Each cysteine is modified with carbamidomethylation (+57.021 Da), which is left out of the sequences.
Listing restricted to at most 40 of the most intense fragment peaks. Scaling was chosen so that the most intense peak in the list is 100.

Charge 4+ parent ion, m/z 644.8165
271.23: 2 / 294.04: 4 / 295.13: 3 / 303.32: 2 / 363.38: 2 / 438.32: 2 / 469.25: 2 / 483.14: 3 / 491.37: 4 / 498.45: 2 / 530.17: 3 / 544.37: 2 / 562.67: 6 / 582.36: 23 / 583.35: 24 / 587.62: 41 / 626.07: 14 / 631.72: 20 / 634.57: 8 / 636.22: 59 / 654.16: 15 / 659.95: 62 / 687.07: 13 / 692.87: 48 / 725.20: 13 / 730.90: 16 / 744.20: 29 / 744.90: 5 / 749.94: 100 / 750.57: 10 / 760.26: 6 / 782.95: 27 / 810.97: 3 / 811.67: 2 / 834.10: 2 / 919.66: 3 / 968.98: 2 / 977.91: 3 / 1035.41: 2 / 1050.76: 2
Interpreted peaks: {"919.66": "y9+", "760.26": "y14++", "587.62": "y16+++ +NK", "626.07": "y17+++ +D", "659.95": "y18+++ +T", "692.87": "y19+++ +V", "730.90": "y20+++ +N", "749.94": "y21+++ +G", "782.95": "y22+++ +V", "483.14": "b5-H2O+", "583.35": "b6-NH3+", "634.57": "b12-H2O++", "687.07": "y19-H2O+++ or y19-NH3+++"}
ID: ETVGNVTDNKNLENEGKEDKASGK
Est. probability: 0.99
Elemental formula: C104H174N32O44; Error: +0.3 ppm; Matched intensity: 62%; Bond coverage: 9 of 23; Precursor neutral mass: 2575.237 Da

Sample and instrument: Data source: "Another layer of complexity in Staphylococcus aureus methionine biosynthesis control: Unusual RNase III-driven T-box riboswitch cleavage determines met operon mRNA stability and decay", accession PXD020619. Sampled organism(s): Staphylococcus aureus subsp. aureus str. Newman. Experimental condition: strain: Newman; material: cells; medium: chemically defined medium without methionine; treatment: methionine addition after methionine deprivation; dose: 10 mM methionine. Cleavage enzyme: trypsin. Fragment tolerance: 0.5 m/z.